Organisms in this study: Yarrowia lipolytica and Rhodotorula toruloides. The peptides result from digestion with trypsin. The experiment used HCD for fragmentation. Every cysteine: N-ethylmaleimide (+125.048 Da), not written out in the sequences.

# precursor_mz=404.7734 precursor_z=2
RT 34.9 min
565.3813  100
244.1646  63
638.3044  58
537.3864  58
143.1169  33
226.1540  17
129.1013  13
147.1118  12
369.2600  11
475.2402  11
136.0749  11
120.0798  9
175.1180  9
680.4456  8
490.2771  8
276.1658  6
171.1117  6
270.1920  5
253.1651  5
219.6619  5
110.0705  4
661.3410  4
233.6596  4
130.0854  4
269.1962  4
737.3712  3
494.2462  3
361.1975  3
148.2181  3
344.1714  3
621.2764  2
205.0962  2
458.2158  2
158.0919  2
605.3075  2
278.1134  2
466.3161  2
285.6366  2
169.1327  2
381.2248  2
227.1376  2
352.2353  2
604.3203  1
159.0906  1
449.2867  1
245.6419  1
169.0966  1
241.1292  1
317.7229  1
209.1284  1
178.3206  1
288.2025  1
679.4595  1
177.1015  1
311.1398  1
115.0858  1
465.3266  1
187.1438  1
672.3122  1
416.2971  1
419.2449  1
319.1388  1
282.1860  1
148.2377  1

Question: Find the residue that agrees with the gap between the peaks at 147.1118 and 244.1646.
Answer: A residue mass of 97.0528, that of proline (P), matches the observed gap of 97.0528.

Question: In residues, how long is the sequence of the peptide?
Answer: 7 residues long.

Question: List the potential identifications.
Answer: {"LRVPVPK": "98%"}

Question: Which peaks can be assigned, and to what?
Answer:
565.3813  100 [b5]
244.1646  63 [y2]
638.3044  58 [?]
537.3864  58 [a5]
143.1169  33 [?]
226.1540  17 [y2-H2O]
129.1013  13 [y1-H2O]
147.1118  12 [y1]
369.2600  11 [b3]
475.2402  11 [?]
136.0749  11 [?]
120.0798  9 [?]
175.1180  9 [?]
680.4456  8 [?]
490.2771  8 [?]
276.1658  6 [?]
171.1117  6 [?]
270.1920  5 [b2]
253.1651  5 [b2-NH3]
219.6619  5 [?]
110.0705  4 [?]
661.3410  4 [?]
233.6596  4 [b4^2+]
130.0854  4 [y1-NH3]
269.1962  4 [?]
737.3712  3 [?]
494.2462  3 [?]
361.1975  3 [?]
148.2181  3 [?]
344.1714  3 [?]
621.2764  2 [?]
205.0962  2 [?]
458.2158  2 [?]
158.0919  2 [?]
605.3075  2 [?]
278.1134  2 [?]
466.3161  2 [b4]
285.6366  2 [?]
169.1327  2 [?]
381.2248  2 [?]
227.1376  2 [y2-NH3]
352.2353  2 [b3-NH3]
604.3203  1 [?]
159.0906  1 [?]
449.2867  1 [b4-NH3]
245.6419  1 [?]
169.0966  1 [?]
241.1292  1 [?]
317.7229  1 [?]
209.1284  1 [?]
178.3206  1 [?]
288.2025  1 [?]
679.4595  1 [?]
177.1015  1 [?]
311.1398  1 [?]
115.0858  1 [?]
465.3266  1 [?]
187.1438  1 [?]
672.3122  1 [?]
416.2971  1 [?]
419.2449  1 [?]
319.1388  1 [?]
282.1860  1 [?]
148.2377  1 [?]